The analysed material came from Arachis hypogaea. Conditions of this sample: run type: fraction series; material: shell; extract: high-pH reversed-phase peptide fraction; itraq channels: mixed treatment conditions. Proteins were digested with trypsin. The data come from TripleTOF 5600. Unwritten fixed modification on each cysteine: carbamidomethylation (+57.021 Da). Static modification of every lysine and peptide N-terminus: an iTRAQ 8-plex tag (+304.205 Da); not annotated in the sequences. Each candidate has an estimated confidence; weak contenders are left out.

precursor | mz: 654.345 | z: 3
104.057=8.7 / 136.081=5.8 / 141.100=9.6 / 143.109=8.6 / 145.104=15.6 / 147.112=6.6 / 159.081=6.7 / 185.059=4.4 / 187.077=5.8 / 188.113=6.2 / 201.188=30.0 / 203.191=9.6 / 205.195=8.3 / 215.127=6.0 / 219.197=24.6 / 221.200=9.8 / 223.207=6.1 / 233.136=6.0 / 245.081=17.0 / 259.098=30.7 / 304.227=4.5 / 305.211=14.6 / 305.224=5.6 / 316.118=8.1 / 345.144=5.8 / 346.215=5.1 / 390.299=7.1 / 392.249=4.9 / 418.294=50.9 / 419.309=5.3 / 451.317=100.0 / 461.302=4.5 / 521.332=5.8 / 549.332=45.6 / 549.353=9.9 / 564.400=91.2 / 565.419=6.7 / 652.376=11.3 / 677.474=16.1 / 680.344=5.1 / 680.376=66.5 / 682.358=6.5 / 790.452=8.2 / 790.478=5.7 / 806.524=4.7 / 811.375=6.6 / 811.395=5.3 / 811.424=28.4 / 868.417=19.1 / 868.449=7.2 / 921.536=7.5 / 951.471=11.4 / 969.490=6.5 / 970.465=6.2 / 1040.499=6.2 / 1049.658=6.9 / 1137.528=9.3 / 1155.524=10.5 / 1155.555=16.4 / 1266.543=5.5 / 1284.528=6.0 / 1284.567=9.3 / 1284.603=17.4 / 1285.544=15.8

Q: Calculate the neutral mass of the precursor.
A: (m/z − 1.00728) × 3 = 1960.013 Da.

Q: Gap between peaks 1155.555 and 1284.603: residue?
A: The residue matching the gap of 129.048 is glutamate (E), residue mass 129.043.

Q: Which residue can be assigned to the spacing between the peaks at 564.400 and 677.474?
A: The spacing comes out at 113.074. That corresponds to leucine or isoleucine (L/I), residue mass 113.084.

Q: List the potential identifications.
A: LMMMGTADEIIK
Confidence: almost certain, 99%

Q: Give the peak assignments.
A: 305.21: tag ion; 390.30: a1; 418.29: b1; 451.32: y1; 521.33: a2; 549.33: b2; 564.40: y2; 652.38: a3; 677.47: y3; 680.38: b3; 806.52: y4; 811.42: b4; 868.45: b5; 951.47: b6-H2O; 969.49: b6; 1137.53: b8-H2O; 1155.56: b8; 1284.60: b9

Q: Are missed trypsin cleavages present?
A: None.